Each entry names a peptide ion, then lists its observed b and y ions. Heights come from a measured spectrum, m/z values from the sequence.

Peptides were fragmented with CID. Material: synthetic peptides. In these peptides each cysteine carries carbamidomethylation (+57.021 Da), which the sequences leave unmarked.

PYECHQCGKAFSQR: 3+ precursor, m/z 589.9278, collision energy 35
x=261.1234 y=14 (b2)
x=303.1775 y=1 (y2)
x=368.7086 y=1 (y6++)
x=390.1660 y=14 (b3)
x=397.2194 y=1 (y7++)
x=408.1607 y=2 (b6++)
x=477.2347 y=9 (y8++)
x=488.1760 y=3 (b7++)
x=516.6868 y=2 (b8++)
x=537.2780 y=16 (y4)
x=541.2640 y=7 (y9++)
x=550.1966 y=3 (b4)
x=580.7343 y=25 (b9++)
x=608.3151 y=30 (y5)
x=609.7935 y=18 (y10++)
x=616.2528 y=7 (b10++)
x=687.2555 y=9 (b5)
x=689.8088 y=46 (y11++)
x=736.4100 y=5 (y6)
x=754.3301 y=100 (y12++)
x=793.4315 y=8 (y7)
x=797.3323 y=3 (b13++)
x=815.3141 y=4 (b6)
x=835.8618 y=61 (y13++)
x=953.4622 y=7 (y8)
x=975.3447 y=1 (b7)
x=1032.3662 y=3 (b8)
x=1081.5208 y=2 (y9)

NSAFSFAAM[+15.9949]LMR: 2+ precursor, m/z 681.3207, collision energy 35
x=202.0822 y=10 (b2)
x=273.1194 y=32 (b3)
x=306.1594 y=30 (y2)
x=354.6802 y=1 (y6++)
x=419.2435 y=27 (y3)
x=420.1878 y=24 (b4)
x=428.2144 y=1 (y7++)
x=507.2198 y=19 (b5)
x=545.2646 y=37 (y9++)
x=566.2789 y=49 (y4)
x=580.7832 y=15 (y10++)
x=624.2992 y=47 (y11++)
x=637.3160 y=85 (y5)
x=654.2882 y=34 (b6)
x=708.3531 y=68 (y6)
x=725.3253 y=12 (b7)
x=796.3624 y=14 (b8)
x=855.4216 y=50 (y7)
x=942.4536 y=100 (y8)
x=943.3978 y=54 (b9)
x=1056.4819 y=25 (b10)
x=1089.5220 y=68 (y9)
x=1160.5591 y=32 (y10)
x=1187.5223 y=30 (b11)
x=1247.5912 y=3 (y11)

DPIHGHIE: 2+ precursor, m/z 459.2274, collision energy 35
x=148.0604 y=3 (y1)
x=213.0870 y=2 (b2)
x=261.1445 y=10 (y2)
x=296.6455 y=4 (y5++)
x=326.1711 y=5 (b3)
x=329.1588 y=3 (b6++)
x=353.1876 y=10 (y6++)
x=385.7008 y=25 (b7++)
x=398.2034 y=3 (y3)
x=401.7140 y=100 (y7++)
x=592.2838 y=22 (y5)
x=657.3104 y=19 (b6)
x=705.3679 y=3 (y6)
x=770.3944 y=5 (b7)

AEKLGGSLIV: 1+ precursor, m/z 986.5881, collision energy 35
x=329.1819 y=1 (b3)
x=442.2660 y=7 (b4)
x=499.2875 y=4 (b5)
x=556.3090 y=25 (b6)
x=643.3409 y=9 (b7)
x=658.4134 y=4 (y7)
x=756.4250 y=35 (b8)
x=786.5084 y=14 (y8)
x=869.5091 y=100 (b9)

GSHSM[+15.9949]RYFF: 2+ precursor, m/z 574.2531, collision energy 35
x=166.0863 y=3 (y1)
x=282.1197 y=5 (b3)
x=313.1547 y=8 (y2)
x=336.6477 y=2 (b6++)
x=369.1517 y=4 (b4)
x=418.1794 y=13 (b7++)
x=433.6969 y=5 (y6++)
x=491.7136 y=100 (b8++)
x=502.2263 y=64 (y7++)
x=516.1871 y=4 (b5)
x=545.7424 y=4 (y8++)
x=632.3191 y=4 (y4)
x=672.2882 y=2 (b6)
x=779.3545 y=7 (y5)
x=835.3516 y=9 (b7)
x=866.3865 y=24 (y6)
x=982.4200 y=3 (b8)

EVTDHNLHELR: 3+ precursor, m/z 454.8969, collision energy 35
x=175.1190 y=6 (y1)
x=277.6559 y=28 (y4++)
x=288.2030 y=33 (y2)
x=334.1979 y=11 (y5++)
x=348.6510 y=6 (b6++)
x=391.2194 y=22 (y6++)
x=417.2456 y=39 (y3)
x=459.7488 y=61 (y7++)
x=517.2623 y=56 (y8++)
x=538.2438 y=6 (b9++)
x=554.3045 y=17 (y4)
x=567.7861 y=100 (y9++)
x=594.7858 y=6 (b10++)

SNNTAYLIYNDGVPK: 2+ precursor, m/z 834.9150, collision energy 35
x=244.1656 y=23 (y2)
x=343.2340 y=4 (y3)
x=400.2554 y=6 (y4)
x=417.1729 y=5 (b4)
x=453.2400 y=4 (y8++)
x=488.2100 y=9 (b5)
x=515.2824 y=7 (y5)
x=629.3253 y=23 (y6)
x=651.2733 y=11 (b6)
x=677.3561 y=3 (y12++)
x=734.3776 y=2 (y13++)
x=764.3574 y=12 (b7)
x=792.3887 y=100 (y7)
x=877.4414 y=24 (b8)
x=905.4727 y=47 (y8)
x=1018.5568 y=40 (y9)
x=1040.5048 y=9 (b9)
x=1154.5476 y=4 (b10)
x=1181.6201 y=49 (y10)
x=1252.6572 y=16 (y11)
x=1269.5746 y=5 (b11)
x=1326.5961 y=7 (b12)
x=1353.7048 y=4 (y12)
x=1425.6644 y=90 (b13)
x=1467.7478 y=1 (y13)

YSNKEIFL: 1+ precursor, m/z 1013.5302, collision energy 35
x=365.1456 y=2 (b3)
x=493.2405 y=10 (b4)
x=622.2831 y=30 (b5)
x=649.3920 y=4 (y5)
x=735.3672 y=100 (b6)
x=763.4349 y=6 (y6)
x=850.4669 y=1 (y7)
x=882.4356 y=99 (b7)

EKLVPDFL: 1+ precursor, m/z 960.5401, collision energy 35
x=279.1703 y=3 (y2)
x=371.2289 y=2 (b3)
x=470.2973 y=38 (b4)
x=491.2500 y=100 (y4)
x=567.3501 y=1 (b5)
x=590.3184 y=12 (y5)
x=682.3770 y=14 (b6)
x=703.4025 y=4 (y6)
x=829.4454 y=21 (b7)
x=831.4974 y=5 (y7)

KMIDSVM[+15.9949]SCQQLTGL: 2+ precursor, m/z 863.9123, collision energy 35
x=290.1711 y=6 (y3)
x=373.2268 y=5 (b3)
x=403.2551 y=6 (y4)
x=488.2537 y=10 (b4)
x=531.3137 y=6 (y5)
x=575.2858 y=4 (b5)
x=598.7590 y=3 (b10++)
x=659.3723 y=8 (y6)
x=662.7883 y=10 (b11++)
x=674.3542 y=25 (b6)
x=719.3304 y=26 (b12++)
x=769.8542 y=59 (b13++)
x=798.3649 y=100 (b14++)
x=819.4029 y=8 (y7)
x=821.3896 y=32 (b7)
x=906.4349 y=15 (y8)
x=908.4216 y=9 (b8)
x=1053.4703 y=21 (y9)
x=1068.4523 y=11 (b9)
x=1152.5387 y=3 (y10)
x=1196.5109 y=17 (b10)
x=1239.5708 y=6 (y11)
x=1324.5695 y=17 (b11)
x=1354.5978 y=8 (y12)
x=1437.6534 y=25 (b12)
x=1467.6818 y=3 (y13)
x=1598.7223 y=2 (y14)